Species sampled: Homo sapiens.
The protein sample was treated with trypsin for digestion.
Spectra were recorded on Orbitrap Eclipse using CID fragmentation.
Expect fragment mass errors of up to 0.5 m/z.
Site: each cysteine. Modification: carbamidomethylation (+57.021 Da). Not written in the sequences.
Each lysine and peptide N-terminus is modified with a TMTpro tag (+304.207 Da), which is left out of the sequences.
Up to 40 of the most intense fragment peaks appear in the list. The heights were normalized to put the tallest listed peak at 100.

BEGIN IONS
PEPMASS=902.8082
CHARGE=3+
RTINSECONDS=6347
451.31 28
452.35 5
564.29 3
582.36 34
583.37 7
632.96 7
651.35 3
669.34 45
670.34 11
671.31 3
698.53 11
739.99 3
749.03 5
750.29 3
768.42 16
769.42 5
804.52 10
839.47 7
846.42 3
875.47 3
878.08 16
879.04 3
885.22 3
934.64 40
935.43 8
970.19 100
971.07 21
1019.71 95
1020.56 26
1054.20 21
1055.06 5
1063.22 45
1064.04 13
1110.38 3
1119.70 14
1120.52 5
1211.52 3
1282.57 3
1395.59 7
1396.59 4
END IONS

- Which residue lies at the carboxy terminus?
  Lysine (K)

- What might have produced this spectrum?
  SEM[+15.9949]EEALTAITEELAVSMK [0.99]

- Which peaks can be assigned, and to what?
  {"y1": 451.31, "y1 M+1": 452.35, "y2-H2O": 564.29, "y2": 582.36, "y2 M+1": 583.37, "b9-H2O^2": 632.96, "y3-H2O": 651.35, "y3": 669.34, "y3 M+1": 670.34, "b10^2": 698.53, "y4": 768.42, "y4 M+1": 769.42, "b12-H2O^2": 804.52, "y5": 839.47, "y13-H2O^2": 846.42, "b13^2": 878.08, "b14^2": 934.64, "b15^2": 970.19, "b16^2": 1019.71, "b17-H2O^2": 1054.20, "b17^2": 1063.22, "b7": 1110.38, "b18-H2O^2": 1119.70, "b8": 1211.52, "b9": 1282.57, "b10": 1395.59, "b10 M+1": 1396.59}